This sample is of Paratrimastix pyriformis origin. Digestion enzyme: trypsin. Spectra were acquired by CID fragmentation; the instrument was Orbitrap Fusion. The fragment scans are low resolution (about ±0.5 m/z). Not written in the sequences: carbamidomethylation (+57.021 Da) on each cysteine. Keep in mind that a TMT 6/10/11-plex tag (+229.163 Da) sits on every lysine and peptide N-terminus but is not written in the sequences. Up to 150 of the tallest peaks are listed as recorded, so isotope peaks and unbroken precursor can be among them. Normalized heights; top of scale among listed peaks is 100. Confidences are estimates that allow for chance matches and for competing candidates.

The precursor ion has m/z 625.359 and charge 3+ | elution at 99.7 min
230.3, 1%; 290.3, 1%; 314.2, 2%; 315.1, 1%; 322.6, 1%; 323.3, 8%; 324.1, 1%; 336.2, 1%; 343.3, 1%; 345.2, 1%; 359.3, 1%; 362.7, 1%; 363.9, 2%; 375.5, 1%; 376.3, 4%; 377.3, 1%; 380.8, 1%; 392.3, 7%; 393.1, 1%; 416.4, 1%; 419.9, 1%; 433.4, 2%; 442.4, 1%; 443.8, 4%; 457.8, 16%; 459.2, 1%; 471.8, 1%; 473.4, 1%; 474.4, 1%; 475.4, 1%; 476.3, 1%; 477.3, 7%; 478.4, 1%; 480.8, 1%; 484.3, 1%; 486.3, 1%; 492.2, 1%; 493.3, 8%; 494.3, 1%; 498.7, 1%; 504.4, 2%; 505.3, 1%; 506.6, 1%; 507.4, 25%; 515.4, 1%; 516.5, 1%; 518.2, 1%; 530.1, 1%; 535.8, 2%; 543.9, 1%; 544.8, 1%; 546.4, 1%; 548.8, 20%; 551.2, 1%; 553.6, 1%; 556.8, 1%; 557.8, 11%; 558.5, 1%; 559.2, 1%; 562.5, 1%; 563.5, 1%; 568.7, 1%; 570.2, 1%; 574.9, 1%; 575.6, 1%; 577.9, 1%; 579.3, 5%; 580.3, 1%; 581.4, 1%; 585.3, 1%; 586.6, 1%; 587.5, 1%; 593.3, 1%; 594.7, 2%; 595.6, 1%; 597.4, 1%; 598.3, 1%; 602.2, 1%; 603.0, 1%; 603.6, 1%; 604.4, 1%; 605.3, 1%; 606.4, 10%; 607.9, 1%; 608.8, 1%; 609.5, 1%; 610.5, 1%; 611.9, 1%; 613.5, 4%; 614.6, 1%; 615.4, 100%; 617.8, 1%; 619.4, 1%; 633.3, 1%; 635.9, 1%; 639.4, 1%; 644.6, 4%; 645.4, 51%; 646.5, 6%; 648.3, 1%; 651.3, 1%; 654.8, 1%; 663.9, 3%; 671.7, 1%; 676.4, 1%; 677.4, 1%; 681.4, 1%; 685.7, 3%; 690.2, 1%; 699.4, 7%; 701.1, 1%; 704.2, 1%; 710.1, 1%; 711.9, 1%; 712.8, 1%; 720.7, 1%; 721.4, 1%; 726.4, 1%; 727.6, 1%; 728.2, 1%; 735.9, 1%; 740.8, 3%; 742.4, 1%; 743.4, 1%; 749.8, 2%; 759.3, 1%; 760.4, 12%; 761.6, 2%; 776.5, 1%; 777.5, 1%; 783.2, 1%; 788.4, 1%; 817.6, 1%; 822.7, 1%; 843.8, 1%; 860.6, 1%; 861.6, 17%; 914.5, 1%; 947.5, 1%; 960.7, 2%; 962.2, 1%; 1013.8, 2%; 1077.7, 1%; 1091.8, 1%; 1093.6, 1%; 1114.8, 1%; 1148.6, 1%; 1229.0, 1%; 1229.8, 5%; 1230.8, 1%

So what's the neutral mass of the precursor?
The m/z less the proton mass (1.00728), all multiplied by 3, is 1873.055 Da.

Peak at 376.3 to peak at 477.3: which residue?
Delta = 101.0; match: threonine (T) (residue mass 101.0).

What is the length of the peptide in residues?
Length: 13 residues.

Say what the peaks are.
376.3 y1 +K
477.3 y2 +T
645.4 y4 +PA
323.3 y4^2+
760.4 y5 +D
861.6 y6 +T
960.7 y7 +V
579.3 b3 +LVH
392.3 b5^2+ +FG
457.8 b6^2+ +M
507.4 b7^2+ +V
557.8 b8^2+ +T
1229.8 b9 +D
615.4 b9^2+
663.9 b10^2+ +P
699.4 b11^2+ +A
749.8 b12^2+ +T
548.8 b8-H2O^2+
606.4 b9-H2O^2+
377.3 y1 isotope
478.4 y2 isotope
580.3 b3 isotope
646.5 y4 isotope
761.6 y5 isotope
1230.8 b9 isotope

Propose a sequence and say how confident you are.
{"LVHFGMVTDPATK": 0.99}

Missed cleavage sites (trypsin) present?
The peptide contains none.